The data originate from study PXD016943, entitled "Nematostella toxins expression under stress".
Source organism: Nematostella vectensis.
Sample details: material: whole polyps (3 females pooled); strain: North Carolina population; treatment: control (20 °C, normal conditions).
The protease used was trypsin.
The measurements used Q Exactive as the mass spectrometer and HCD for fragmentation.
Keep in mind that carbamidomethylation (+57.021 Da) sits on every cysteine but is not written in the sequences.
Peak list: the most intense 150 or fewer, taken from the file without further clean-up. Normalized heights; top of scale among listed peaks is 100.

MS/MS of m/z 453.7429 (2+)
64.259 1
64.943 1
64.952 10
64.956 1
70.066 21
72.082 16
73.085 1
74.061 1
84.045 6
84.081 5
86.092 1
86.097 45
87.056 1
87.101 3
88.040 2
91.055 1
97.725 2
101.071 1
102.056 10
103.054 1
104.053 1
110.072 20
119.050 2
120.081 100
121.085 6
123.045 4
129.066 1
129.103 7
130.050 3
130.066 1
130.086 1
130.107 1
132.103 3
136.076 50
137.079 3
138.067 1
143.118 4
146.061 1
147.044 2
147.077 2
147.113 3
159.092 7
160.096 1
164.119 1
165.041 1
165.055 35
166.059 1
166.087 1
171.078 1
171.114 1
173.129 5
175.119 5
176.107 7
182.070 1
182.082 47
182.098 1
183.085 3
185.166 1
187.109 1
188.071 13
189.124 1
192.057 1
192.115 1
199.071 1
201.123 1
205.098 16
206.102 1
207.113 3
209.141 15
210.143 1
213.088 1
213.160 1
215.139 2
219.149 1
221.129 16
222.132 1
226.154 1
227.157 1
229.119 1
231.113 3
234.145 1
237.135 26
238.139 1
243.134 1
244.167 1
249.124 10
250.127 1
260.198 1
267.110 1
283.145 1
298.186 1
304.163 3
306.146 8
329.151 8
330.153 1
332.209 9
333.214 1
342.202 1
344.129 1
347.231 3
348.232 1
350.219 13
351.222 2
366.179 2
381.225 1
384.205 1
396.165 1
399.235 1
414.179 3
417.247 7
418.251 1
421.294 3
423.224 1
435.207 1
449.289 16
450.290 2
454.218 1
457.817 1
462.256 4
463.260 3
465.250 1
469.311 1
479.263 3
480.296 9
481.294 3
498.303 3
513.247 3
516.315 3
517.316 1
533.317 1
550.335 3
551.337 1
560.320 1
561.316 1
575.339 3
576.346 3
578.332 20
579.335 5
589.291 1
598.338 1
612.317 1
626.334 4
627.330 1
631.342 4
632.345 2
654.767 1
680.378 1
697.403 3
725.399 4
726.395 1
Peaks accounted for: 182.08 y1 +Y, 329.15 y2 +F, 237.14 b2 +HV, 350.22 b3 +L, 449.29 b4 +V, 578.33 b5 +E, 725.40 b6 +F, 332.21 b3-H2O, 560.32 b5-H2O, 209.14 a2, 421.29 a4, 550.34 a5, 697.40 a6, 185.17 VL-CO internal, 201.12 VE-CO internal, 213.16 VL internal, 229.12 VE internal, 342.20 LVE internal, 72.08 imm. V, 84.05 imm. E-H2O, 86.10 imm. L/I, 102.06 imm. E, 110.07 imm. H, 120.08 imm. F, 136.08 imm. Y, 73.09 imm. V 13C, 87.10 imm. L/I 13C, 121.09 imm. F 13C, 137.08 imm. Y 13C, 183.09 y1 13C, 210.14 a2 13C, 238.14 b2 13C, 330.15 y2 13C, 333.21 b3-H2O 13C, 351.22 b3 13C, 450.29 b4 13C, 551.34 a5 13C, 579.34 b5 13C
Potential peptides:
#1 HVLVEFY - 0.90
Formula: C45H63N9O11
Explained intensity: 58%
Bond coverage: 5 of 6
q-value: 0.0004
Organism: Nematostella vectensis
Observed mass: 905.471 Da
Peptide ends: one end was not made by the enzyme
Residues the ladder does not order: H1-V2